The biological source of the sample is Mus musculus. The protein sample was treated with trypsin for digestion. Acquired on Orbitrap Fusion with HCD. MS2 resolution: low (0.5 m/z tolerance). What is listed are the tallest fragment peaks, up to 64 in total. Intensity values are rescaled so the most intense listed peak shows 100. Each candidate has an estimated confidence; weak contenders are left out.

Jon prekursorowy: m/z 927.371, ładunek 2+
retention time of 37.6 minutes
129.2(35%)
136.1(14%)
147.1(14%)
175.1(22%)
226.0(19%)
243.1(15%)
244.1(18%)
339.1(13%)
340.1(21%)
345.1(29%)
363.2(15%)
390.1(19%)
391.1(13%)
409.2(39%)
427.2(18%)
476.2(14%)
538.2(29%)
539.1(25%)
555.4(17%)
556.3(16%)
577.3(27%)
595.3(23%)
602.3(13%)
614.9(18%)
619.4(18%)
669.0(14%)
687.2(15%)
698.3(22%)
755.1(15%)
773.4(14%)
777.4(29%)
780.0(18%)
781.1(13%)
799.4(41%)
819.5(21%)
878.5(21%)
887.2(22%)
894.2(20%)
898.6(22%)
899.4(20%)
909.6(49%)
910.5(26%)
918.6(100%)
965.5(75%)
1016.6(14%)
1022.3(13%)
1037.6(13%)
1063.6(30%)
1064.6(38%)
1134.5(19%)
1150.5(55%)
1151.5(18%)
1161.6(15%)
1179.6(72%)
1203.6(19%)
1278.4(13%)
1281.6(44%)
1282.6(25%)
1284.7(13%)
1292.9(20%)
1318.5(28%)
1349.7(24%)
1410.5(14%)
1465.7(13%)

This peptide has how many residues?
Number of residues: 16.

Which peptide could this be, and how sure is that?
1) QNNSEMSTYTCGEFDK, high, 99%

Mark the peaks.
129.2 (y1-H2O); 136.1 (imm. Y); 147.1 (y1); 226.0 (b2-NH3); 243.1 (b2); 244.1 (y2-H2O); 339.1 (b3-H2O); 340.1 (b3-NH3); 409.2 (y3); 427.2 (b4-NH3); 538.2 (y4); 577.3 (y5-H2O); 595.3 (y5); 687.2 (b6-NH3); 698.3 (y6); 773.4 (b7-H2O); 799.4 (y7); 918.6 (prec-H2O²⁺); 1063.6 (y9); 1150.5 (y10); 1151.5 (y10 iso1); 1281.6 (y11); 1282.6 (y11 iso1); 1410.5 (y12)